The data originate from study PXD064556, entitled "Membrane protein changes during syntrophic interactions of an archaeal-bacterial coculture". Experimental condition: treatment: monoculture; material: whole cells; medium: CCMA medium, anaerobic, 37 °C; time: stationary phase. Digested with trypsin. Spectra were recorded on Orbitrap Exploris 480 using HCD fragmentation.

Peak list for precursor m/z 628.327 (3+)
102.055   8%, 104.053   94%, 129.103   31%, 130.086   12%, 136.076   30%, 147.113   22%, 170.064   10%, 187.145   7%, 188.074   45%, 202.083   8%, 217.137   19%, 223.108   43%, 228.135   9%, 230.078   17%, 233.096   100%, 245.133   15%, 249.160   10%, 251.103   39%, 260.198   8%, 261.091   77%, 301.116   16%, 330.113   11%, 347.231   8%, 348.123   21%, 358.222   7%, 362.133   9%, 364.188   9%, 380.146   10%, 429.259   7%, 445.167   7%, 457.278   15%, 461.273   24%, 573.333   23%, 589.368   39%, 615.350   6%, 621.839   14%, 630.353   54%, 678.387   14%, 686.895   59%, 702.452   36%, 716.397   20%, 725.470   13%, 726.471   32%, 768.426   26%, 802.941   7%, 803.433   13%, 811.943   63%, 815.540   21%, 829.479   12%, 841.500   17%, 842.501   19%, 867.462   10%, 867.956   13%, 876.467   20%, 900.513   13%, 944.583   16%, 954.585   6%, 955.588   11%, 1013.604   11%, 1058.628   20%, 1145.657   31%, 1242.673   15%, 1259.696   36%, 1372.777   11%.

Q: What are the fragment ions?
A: y1 = 147.113, y2 = 260.198, y3 = 347.231, y4 = 461.273, y5 = 589.368, y6 = 702.452, y7 = 815.540, y8 = 944.583, y9 = 1058.628, y10 = 1145.657, y10^2+ = 573.333, y11 = 1259.696, y11^2+ = 630.353, y12 = 1372.777, y12^2+ = 686.895, y13^2+ = 768.426, y14^2+ = 811.943, y15^2+ = 876.467, b2 = 261.091, b3 = 348.123, y1-H2O = 129.103, y1-NH3 = 130.086, y11-NH3 = 1242.673, y11-NH3^2+ = 621.839, y12-NH3^2+ = 678.387, y14-H2O^2+ = 802.941, y14-NH3^2+ = 803.433, y15-H2O^2+ = 867.462, y15-NH3^2+ = 867.956, b3-H2O = 330.113, a2 = 233.096, int NS = 202.083, int SY-CO = 223.108, int LN = 228.135, int SY = 251.103, int ESY-H2O = 362.133, int SYL = 364.188, int ESY = 380.146, int NSNE = 445.167, Imm-E = 102.055, Imm-M = 104.053, Imm-Y = 136.076

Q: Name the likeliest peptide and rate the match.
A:
1) MESYLNSNEIIKNSLK: very high

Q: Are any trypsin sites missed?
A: Missed cleavages: 1; C-terminal to K12.

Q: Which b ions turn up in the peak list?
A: b2 and b3.

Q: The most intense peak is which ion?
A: mz=233.096; ion=a2; description=the first 2 residues (ME), charge 1+, minus CO

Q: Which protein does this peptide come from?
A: 2-isopropylmalate synthase (leuA, Q6LYC8, Methanococcus maripaludis), residues 1 to 16.